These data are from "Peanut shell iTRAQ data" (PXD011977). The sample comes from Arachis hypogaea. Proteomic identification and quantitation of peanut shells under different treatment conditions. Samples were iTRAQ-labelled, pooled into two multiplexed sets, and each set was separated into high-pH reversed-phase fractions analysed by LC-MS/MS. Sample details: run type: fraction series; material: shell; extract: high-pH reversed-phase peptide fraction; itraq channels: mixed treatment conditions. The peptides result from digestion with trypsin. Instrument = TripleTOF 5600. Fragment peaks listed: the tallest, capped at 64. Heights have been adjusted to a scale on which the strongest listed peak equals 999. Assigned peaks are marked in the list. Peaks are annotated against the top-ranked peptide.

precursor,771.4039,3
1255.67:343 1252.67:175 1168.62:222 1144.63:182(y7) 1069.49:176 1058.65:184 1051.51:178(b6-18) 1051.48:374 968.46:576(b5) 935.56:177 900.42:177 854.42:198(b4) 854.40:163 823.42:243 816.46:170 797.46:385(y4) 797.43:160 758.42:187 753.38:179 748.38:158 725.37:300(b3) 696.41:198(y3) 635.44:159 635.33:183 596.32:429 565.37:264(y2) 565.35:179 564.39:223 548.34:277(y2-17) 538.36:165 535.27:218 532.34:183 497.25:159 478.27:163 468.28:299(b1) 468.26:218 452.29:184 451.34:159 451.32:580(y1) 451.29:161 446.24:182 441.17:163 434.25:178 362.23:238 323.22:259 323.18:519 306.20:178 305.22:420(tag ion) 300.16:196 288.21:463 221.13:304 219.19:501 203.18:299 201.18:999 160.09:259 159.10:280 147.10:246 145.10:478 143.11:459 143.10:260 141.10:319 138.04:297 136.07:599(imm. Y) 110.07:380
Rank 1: (itraq8)-YQEENTVTFVTMNK(itraq8) 99%
Modified residues: an iTRAQ 8-plex tag on the N-terminus and an iTRAQ 8-plex tag on K14 | Calculated monoisotopic mass: 2311.1980 Da | Cleavages seen: 9 of 13 | Stretches of unproven order: Q2-E3, T6-V7, T8-V10